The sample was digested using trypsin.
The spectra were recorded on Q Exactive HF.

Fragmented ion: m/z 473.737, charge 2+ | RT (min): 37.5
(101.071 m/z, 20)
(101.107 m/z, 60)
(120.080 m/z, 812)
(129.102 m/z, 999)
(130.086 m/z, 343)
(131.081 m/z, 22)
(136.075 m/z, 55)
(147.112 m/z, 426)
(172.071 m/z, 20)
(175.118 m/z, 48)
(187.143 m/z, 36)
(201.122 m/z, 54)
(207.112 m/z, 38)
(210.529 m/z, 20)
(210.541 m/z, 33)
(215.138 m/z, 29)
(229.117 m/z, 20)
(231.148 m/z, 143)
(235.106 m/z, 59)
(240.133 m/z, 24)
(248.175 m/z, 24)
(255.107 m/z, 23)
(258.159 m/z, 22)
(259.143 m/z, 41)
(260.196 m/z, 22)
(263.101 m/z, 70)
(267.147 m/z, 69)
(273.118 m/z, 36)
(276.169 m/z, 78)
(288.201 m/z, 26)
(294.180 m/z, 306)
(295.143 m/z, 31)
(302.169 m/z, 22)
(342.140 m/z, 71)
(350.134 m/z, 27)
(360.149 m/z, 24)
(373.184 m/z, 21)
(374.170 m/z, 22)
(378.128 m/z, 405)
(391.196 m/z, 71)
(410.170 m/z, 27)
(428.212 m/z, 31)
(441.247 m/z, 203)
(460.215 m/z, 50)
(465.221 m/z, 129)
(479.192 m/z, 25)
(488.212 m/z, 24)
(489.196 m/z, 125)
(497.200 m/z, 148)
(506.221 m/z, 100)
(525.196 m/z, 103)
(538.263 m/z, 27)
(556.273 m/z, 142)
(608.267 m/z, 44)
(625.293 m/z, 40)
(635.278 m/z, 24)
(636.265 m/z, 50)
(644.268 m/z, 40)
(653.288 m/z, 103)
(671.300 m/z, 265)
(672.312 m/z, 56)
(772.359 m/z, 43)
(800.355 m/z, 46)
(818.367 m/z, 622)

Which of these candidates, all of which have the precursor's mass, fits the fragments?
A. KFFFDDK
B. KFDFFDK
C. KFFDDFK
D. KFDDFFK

D
How many b and y ions does each candidate match? 5 for A, 8 for B, 8 for C and 11 for D.

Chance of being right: 99%
Matched peaks:
101.107  a1
120.080  immonium F
129.102  y1-H2O
130.086  y1-NH3
147.112  y1
235.106  internal FD-CO
248.175  a2
258.159  b2-H2O
259.143  b2-NH3
263.101  internal FD
267.147  internal FF-CO
276.169  b2
294.180  y2
295.143  internal FF
373.184  b3-H2O
374.170  b3-NH3
378.128  internal FDD
391.196  b3
410.170  internal DFF
441.247  y3
465.221  parent-NH3^2+
488.212  b4-H2O
489.196  b4-NH3
506.221  b4
525.196  internal FDDF
538.263  y4-H2O
556.273  y4
625.293  a5
635.278  b5-H2O
636.265  b5-NH3
653.288  b5
671.300  y5
772.359  a6
800.355  b6
818.367  y6